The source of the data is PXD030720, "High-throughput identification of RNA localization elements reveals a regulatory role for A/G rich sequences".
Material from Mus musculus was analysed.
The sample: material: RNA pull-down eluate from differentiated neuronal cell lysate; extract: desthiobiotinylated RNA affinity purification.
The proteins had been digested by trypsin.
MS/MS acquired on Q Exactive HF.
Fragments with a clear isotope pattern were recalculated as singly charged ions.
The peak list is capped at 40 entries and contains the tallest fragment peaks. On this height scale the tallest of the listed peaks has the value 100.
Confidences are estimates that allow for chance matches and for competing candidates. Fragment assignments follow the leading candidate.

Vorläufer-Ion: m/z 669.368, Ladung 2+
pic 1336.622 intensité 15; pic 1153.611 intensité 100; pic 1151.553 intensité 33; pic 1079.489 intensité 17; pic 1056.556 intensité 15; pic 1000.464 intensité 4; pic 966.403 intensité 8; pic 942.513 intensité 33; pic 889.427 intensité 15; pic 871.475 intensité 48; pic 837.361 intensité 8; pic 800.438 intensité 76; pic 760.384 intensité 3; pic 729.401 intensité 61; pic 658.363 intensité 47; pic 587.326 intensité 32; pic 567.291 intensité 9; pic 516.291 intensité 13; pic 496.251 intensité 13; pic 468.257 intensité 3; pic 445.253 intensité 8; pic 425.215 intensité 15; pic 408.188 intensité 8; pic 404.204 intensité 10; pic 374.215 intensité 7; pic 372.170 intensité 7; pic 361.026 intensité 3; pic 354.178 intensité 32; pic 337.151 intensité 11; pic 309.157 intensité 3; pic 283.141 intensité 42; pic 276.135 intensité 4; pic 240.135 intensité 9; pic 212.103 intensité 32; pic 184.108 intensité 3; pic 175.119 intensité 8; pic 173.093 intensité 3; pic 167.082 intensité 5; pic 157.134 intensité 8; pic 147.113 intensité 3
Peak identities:
157.134  a2
175.119  y1
184.108  internal PN-CO
212.103  internal PN
283.141  internal PNA
354.178  internal PNAA
374.215  y4
425.215  internal PNAAA
445.253  y5
496.251  internal PNAAAA
516.291  y6
587.326  y7
658.363  y8
729.401  y9
800.438  y10
871.475  y11
942.513  y12
1056.556  y13
1153.611  y14
Best match: AIPNAAAAAAAAAAGR, probability 0.99
Modified residues: none; Intensity explained: 77%; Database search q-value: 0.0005; Protein match: Polypyrimidine tract-binding protein 2 (Ptbp2, Q91Z31); Protein's organism: Mus musculus; Neutral mass: 1336.721 Da; Order taken from the database: A1-I2, A13-G15